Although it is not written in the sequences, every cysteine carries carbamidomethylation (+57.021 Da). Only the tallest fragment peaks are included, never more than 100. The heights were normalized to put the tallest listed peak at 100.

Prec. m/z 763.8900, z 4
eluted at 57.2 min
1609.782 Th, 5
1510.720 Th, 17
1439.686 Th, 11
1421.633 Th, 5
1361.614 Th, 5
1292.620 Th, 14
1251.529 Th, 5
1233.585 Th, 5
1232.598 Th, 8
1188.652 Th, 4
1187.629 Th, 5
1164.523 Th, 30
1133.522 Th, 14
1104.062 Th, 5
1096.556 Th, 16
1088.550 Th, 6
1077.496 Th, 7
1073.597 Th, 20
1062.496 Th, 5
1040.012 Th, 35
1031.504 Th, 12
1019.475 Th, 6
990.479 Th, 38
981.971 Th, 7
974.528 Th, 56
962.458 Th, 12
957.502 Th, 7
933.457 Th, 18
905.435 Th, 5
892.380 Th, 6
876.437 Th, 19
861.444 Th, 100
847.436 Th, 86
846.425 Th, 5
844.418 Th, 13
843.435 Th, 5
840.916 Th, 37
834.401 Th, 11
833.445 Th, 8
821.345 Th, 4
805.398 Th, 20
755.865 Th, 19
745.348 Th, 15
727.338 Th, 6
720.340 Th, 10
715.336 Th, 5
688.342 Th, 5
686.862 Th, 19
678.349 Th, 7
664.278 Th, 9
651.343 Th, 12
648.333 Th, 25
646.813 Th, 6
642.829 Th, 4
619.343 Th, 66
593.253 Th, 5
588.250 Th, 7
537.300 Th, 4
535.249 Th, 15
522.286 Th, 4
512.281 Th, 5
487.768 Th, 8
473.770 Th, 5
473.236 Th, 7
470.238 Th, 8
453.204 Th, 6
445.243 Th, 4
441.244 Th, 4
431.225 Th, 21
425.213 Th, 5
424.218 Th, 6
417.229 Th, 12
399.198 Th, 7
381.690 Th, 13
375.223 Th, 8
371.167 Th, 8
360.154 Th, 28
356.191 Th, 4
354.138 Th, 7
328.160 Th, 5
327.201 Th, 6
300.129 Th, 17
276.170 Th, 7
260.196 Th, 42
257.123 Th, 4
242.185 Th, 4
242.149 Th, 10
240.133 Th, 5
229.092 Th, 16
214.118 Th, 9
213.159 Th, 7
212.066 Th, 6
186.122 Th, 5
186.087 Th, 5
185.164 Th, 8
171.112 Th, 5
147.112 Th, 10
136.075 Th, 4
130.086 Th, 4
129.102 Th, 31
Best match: KEYGGLNVLVNNAAVAFKSDDPMPFDIK
Confidence in the match: almost certain, 99%
Calculated monoisotopic mass: 3051.5376 Da
Error: -2.2 ppm
Observed mass: 3051.531 Da
Peak assignments: y1-H2O = 129.102 | y1-NH3 = 130.086 | imm. Y = 136.075 | y1 = 147.112 | GL internal = 171.112 | VL-CO internal = 185.164 | NA internal = 186.087 | NV-CO internal = 186.122 | VL internal = 213.159 | NV internal = 214.118 | NN internal = 229.092 | b2-H2O = 240.133 | AAV internal = 242.149 | y2-H2O = 242.185 | NAA internal = 257.123 | y2 = 260.196 | FK internal = 276.170 | NNA internal = 300.129 | LNV internal = 327.201 | VNN internal = 328.160 | NAAV internal = 356.191 | PFD internal = 360.154 | NNAA internal = 371.167 | y3 = 375.223 | b7^2+ = 381.690 | VNNA internal = 399.198 | y7^2+ = 424.218 | b8^2+ = 431.225 | LVNN internal = 441.244 | PFDI internal = 473.236 | b9^2+ = 487.768 | y4 = 522.286 | b5 = 535.249 | b10^2+ = 537.300 | PMPFD internal = 588.250 | y5 = 619.343 | b12-NH3^2+ = 642.829 | y11^2+ = 646.813 | b6 = 648.333 | b12^2+ = 651.343 | b13-NH3^2+ = 678.349 | b13^2+ = 686.862 | y12^2+ = 720.340 | b7-NH3 = 745.348 | y13^2+ = 755.865 | y14^2+ = 805.398 | a8 = 833.445 | y15^2+ = 840.916 | b8-H2O = 843.435 | b24^3+ = 844.418 | y7 = 847.436 | b8 = 861.444 | y16^2+ = 876.437 | y17^2+ = 933.457 | b9-NH3 = 957.502 | y8 = 962.458 | b9 = 974.528 | y18-NH3^2+ = 981.971 | y18^2+ = 990.479 | y19-NH3^2+ = 1031.504 | y19^2+ = 1040.012 | b10 = 1073.597 | y9 = 1077.496 | y20^2+ = 1096.556 | y10 = 1164.523 | b11 = 1187.629 | y11 = 1292.620 | y12 = 1439.686 | y13 = 1510.720 | y14 = 1609.782

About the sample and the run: Species sampled: Homo sapiens. Proteins were cut into peptides with trypsin. Note that fragmentation was by HCD.